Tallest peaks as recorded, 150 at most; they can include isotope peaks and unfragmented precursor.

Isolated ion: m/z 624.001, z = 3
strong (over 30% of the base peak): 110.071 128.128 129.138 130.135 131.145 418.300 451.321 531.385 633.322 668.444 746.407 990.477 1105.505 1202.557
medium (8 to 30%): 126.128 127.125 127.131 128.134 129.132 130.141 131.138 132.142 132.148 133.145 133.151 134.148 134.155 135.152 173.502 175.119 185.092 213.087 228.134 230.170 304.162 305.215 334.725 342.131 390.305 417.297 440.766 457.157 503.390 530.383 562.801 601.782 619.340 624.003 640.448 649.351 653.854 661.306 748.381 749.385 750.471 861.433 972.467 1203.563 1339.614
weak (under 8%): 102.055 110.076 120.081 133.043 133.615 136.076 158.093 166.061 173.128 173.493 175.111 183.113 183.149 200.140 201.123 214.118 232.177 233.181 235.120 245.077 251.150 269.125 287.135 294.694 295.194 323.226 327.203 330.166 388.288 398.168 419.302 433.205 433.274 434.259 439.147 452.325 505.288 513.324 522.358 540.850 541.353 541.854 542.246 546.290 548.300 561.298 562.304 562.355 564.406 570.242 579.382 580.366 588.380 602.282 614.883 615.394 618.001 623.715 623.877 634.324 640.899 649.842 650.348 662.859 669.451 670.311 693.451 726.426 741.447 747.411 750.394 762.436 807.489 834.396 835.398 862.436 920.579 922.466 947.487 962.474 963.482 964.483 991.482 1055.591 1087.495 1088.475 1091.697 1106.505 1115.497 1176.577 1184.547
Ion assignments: 102.055 (imm E), 110.071 (imm H), 126.128 (reporter ion), 127.125 (reporter ion), 127.131 (reporter ion), 128.128 (reporter ion), 128.134 (reporter ion), 129.132 (reporter ion), 129.138 (reporter ion), 130.135 (reporter ion), 130.141 (reporter ion), 131.138 (reporter ion), 131.145 (reporter ion), 132.142 (reporter ion), 132.148 (reporter ion), 133.145 (reporter ion), 133.151 (reporter ion), 134.148 (reporter ion), 134.155 (reporter ion), 135.152 (reporter ion), 158.093 (y1-NH3), 173.128 (int. IS-CO), 175.119 (y1), 183.113 (int. IS-H2O), 185.092 (int. PD-CO), 201.123 (int. IS), 213.087 (int. PD), 235.120 (int. HP), 245.077 (int. DE), 251.150 (int. IH), 287.135 (y2-NH3), 304.162 (y2), 305.215 (cleaved tag), 330.166 (int. SLE), 334.725 (b3²⁺), 342.131 (int. PDE), 390.305 (a1), 418.300 (b1), 419.302 (b1 isotope), 433.205 (y3), 440.766 (b5²⁺), 457.157 (int. PDED), 503.390 (a2), 505.288 (b6²⁺), 531.385 (b2), 546.290 (y4), 562.801 (b7²⁺), 570.242 (int. PDEDI), 601.782 (y10²⁺), 602.282 (y10²⁺ isotope), 618.001 (precursor-H2O³⁺), 619.340 (b8²⁺), 624.003 (precursor³⁺), 633.322 (y5), 634.324 (y5 isotope), 640.448 (a3), 653.854 (b9-H2O²⁺), 661.306 (y11-H2O²⁺), 662.859 (b9²⁺), 668.444 (b3), 669.451 (b3 isotope), 670.311 (y11²⁺), 746.407 (y6), 747.411 (y6 isotope), 861.433 (y7), 862.436 (y7 isotope), 972.467 (y8-H2O), 990.477 (y8), 991.482 (y8 isotope), 1087.495 (y9-H2O), 1088.475 (y9-NH3), 1105.505 (y9), 1106.505 (y9 isotope), 1184.547 (y10-H2O), 1202.557 (y10), 1203.563 (y10 isotope), 1339.614 (y11)
Possible identities: {"[TMTpro]-LIHPDEDISLEER": "secure, 99%"}
Chemical formula: C75[13C]7H133N19[15N]2O28 | Theoretical neutral mass: 1868.9804 Da | Share of listed intensity explained: 80% | Bond coverage: 12 of 12 | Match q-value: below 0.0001 | Measured neutral mass: 1868.981 Da | Order not fixed by the main ion series: none

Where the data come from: Source species: Mus musculus. The digestion used trypsin. Peptides were fragmented with HCD and the spectra were recorded on Orbitrap Fusion.